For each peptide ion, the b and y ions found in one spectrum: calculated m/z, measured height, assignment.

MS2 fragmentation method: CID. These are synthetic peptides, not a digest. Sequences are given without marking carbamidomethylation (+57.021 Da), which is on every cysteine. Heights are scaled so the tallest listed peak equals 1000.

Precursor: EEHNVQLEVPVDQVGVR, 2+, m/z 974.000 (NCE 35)
331.209=25 [y3]
396.151=23 [b3]
430.277=16 [y4]
435.246=1 [y8 2+]
510.194=51 [b4]
558.336=185 [y5]
588.288=1 [b10 2+]
609.263=132 [b5]
669.872=2 [y12 2+]
673.363=44 [y6]
695.336=3 [b12 2+]
719.407=82 [y13 2+]
737.321=98 [b6]
759.365=2 [b13 2+]
772.431=13 [y7]
808.899=3 [b14 2+]
837.410=8 [b15 2+]
850.405=131 [b7]
869.484=1000 [y8]
886.944=5 [b16 2+]
968.552=127 [y9]
979.448=44 [b8]
1078.516=517 [b9]
1097.595=239 [y10]
1175.569=4 [b10]
1210.679=211 [y11]
1274.638=24 [b11]
1338.738=252 [y12]
1389.664=83 [b12]
1437.806=86 [y13]
1517.723=8 [b13]
1551.849=64 [y14]
1616.792=35 [b14]
1673.813=2 [b15]
1688.908=1 [y15]
1772.881=30 [b16]

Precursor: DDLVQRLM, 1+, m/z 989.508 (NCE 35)
344.145=7 [b3]
419.243=13 [y3]
443.214=11 [b4]
547.302=17 [y4]
571.272=6 [b5]
646.370=19 [y5]
727.373=193 [b6]
759.455=1000 [y6]
840.457=218 [b7]
874.482=816 [y7]

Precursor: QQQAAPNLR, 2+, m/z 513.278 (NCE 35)
175.119=14 [y1]
250.153=8 [y4 2+]
257.124=42 [b2]
288.203=10 [y2]
321.190=1 [y6 2+]
385.183=95 [b3]
385.219=95 [y7 2+]
402.246=9 [y3]
449.249=10 [y8 2+]
456.220=13 [b4]
499.299=1000 [y4]
527.257=32 [b5]
570.336=304 [y5]
624.310=1 [b6]
641.373=149 [y6]
738.353=2 [b7]
769.432=85 [y7]
851.437=12 [b8]
897.490=1 [y8]

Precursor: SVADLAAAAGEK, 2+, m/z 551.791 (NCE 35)
187.108=171 [b2]
258.145=111 [b3]
276.155=37 [y2]
309.166=3 [y7 2+]
333.177=263 [y3]
365.708=8 [y8 2+]
373.172=94 [b4]
404.214=332 [y4]
423.222=10 [y9 2+]
458.740=126 [y10 2+]
475.251=296 [y5]
486.256=296 [b5]
508.275=18 [y11 2+]
546.288=33 [y6]
557.293=159 [b6]
617.325=751 [y7]
628.330=177 [b7]
699.367=134 [b8]
730.409=220 [y8]
770.404=143 [b9]
827.426=65 [b10]
845.436=295 [y9]
916.473=1000 [y10]
956.468=93 [b11]
1015.542=2 [y11]